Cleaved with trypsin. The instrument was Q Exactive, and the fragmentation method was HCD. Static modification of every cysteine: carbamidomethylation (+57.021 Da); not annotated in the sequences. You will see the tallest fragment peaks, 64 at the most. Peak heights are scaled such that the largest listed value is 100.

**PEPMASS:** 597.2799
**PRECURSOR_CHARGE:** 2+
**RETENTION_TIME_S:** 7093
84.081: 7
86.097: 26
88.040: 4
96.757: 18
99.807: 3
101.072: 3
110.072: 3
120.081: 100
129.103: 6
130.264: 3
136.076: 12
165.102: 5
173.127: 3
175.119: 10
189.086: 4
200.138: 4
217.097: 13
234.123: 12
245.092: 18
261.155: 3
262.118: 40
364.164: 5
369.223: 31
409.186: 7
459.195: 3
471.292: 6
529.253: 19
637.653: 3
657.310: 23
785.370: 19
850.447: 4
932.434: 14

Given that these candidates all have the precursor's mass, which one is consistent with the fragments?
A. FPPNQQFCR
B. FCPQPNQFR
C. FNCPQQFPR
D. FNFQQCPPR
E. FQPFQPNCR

D
Matches among the b and y ions: 1 for A, 1 for B, 3 for C, 8 for D and 1 for E.

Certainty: 99%
Explained peaks: 175.119 y1, 369.223 y3, 529.253 y4, 657.310 y5, 785.370 y6, 932.434 y7, 262.118 b2, 409.186 b3, 245.092 b2-NH3, 234.123 a2, 101.072 imm(Q), 120.081 imm(F)